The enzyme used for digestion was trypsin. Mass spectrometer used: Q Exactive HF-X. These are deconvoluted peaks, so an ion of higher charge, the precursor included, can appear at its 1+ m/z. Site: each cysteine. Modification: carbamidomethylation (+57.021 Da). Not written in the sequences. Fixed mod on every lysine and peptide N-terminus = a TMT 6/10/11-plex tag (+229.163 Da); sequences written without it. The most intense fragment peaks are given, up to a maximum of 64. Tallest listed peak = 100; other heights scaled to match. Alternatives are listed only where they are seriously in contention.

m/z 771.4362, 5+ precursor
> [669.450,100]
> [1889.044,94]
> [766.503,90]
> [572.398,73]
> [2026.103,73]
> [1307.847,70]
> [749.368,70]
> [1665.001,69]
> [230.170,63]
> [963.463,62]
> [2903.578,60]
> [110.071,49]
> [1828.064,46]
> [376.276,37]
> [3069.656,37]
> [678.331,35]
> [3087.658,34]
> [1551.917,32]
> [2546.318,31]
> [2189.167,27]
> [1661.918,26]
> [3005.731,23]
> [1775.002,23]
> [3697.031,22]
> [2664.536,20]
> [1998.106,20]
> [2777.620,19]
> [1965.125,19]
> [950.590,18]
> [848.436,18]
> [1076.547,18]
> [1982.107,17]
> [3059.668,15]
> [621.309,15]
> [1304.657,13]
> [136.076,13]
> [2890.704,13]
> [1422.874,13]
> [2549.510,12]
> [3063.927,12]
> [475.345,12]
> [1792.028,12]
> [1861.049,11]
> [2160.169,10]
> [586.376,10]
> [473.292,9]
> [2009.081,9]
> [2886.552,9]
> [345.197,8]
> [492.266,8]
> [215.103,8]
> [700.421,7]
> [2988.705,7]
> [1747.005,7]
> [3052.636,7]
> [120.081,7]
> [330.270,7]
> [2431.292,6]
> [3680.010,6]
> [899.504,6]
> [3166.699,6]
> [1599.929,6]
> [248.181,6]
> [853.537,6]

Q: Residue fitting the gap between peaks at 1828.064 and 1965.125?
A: The spacing of 137.061 matches histidine (H), whose residue mass is 137.059.

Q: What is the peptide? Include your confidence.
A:
* DFEGAVDLLDKLNHYLEDKPSPPPVK	0.99

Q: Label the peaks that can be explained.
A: y1 = 376.276, y2 = 475.345, y3 = 572.398, y4 = 669.450, y5 = 766.503, y6 = 853.537, y7 = 950.590, y8 = 1307.847, y9 = 1422.874, y10 = 1551.917, y11 = 1665.001, y12 = 1828.064, y13 = 1965.125, y16 = 2549.510, y17 = 2664.536, y18 = 2777.620, y19 = 2890.704, y20 = 3005.731, b1 = 345.197, b2 = 492.266, b3 = 621.309, b4 = 678.331, b5 = 749.368, b6 = 848.436, b7 = 963.463, b8 = 1076.547, b10 = 1304.657, b11 = 1661.918, b12 = 1775.002, b13 = 1889.044, b14 = 2026.103, b15 = 2189.167, b17 = 2431.292, b18 = 2546.318, b19 = 2903.578, b21 = 3087.658, y20-NH3 = 2988.705, b14-NH3 = 2009.081, b19-NH3 = 2886.552, b21-H2O = 3069.656, b22-H2O = 3166.699, a12 = 1747.005, a13 = 1861.049, a14 = 1998.106, a21 = 3059.668, int(VD) = 215.103, int(DK) = 473.292, int(LDK) = 586.376, int(DKLN) = 700.421, Imm-H = 110.071, Imm-F = 120.081, Imm-Y = 136.076, intact tag = 230.170